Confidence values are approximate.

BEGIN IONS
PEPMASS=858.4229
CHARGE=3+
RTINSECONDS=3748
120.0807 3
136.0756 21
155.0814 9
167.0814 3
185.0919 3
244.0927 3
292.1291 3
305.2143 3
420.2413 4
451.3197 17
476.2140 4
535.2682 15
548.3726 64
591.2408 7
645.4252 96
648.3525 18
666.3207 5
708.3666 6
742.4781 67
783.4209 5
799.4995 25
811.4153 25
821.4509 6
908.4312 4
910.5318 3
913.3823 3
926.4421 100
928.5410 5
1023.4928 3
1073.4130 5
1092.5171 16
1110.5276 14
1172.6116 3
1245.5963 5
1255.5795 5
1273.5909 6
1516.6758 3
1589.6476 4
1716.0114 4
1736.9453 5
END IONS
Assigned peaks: imm Y (136.0756), internal GP (155.0814), internal PS-H2O (167.0814), internal PS (185.0919), internal QD (244.0927), internal YQ (292.1291), intact tag (305.2143), b1+ (420.2413), y1+ (451.3197), internal PSYQ (476.2140), b2+ (535.2682), y2+ (548.3726), internal PSYQD (591.2408), y3+ (645.4252), b3+ (648.3525), y4+ (742.4781), a4+ (783.4209), y5+ (799.4995), b4+ (811.4153), b5-H2O+ (908.4312), y6-H2O+ (910.5318), b5+ (926.4421), y6+ (928.5410), b6+ (1023.4928), b7-H2O+ (1092.5171), b7+ (1110.5276), y8+ (1172.6116), a8+ (1245.5963), b8-H2O+ (1255.5795), b8+ (1273.5909), b10+ (1516.6758)
Best match: [+304.2071]-DDLYDPSYQDEEGPPPK[+304.2071] - 99%
Modified residues: a TMTpro tag on the N-terminus and a TMTpro tag on K17
Chemical formula: C102[13C]14H171N21[15N]4O40
Matched intensity: 93%
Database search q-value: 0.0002
Protein: Stearoyl-CoA desaturase 2 (Scd2, Q6P7B9)
Location: 51-67
Organism: Rattus norvegicus
Observed mass: 2572.247 Da
Order not fixed by the main ion series: none

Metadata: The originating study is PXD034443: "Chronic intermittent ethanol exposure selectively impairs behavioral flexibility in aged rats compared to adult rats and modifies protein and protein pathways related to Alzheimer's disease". Species of origin: Rattus norvegicus. The sample: material: hippocampus; time: aged (70 weeks old at start); tmt mix: ethanol gavage and water gavage rats; fraction: 6. Digest: trypsin. The data come from Q Exactive HF.